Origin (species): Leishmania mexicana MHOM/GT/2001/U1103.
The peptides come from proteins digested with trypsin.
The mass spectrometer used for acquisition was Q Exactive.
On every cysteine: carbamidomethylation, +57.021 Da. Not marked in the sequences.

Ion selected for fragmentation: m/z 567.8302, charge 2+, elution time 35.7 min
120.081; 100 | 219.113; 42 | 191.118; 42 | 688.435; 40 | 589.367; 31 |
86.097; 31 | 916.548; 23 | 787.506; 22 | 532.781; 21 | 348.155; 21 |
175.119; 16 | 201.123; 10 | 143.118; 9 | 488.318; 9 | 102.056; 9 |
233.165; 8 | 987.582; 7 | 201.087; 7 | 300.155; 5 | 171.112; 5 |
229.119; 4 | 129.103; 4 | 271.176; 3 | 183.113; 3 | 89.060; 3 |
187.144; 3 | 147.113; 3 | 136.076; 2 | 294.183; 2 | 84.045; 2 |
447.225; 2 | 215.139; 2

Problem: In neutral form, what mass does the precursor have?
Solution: Computed: 1133.646 Da. Method: (m/z − 1.00728) × 2.

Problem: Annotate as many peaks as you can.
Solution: Imm-E-H2O (84.045), Imm-L/I (86.097), Imm-E (102.056), Imm-F (120.081), y1 (175.119), internal-VT-H2O (183.113), a2 (191.118), internal-AE (201.087), internal-VT (201.123), b2 (219.113), internal-EV (229.119), y2-NH3 (271.176), internal-AEV (300.155), b3 (348.155), b4 (447.225), y4 (488.318), y5 (589.367), y6 (688.435), y7 (787.506), y8 (916.548), y9 (987.582)

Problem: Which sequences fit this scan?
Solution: FAEVVTSILR, probability 99%

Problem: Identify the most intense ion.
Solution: m/z 120.081 represents Imm-F, namely the immonium ion of phenylalanine.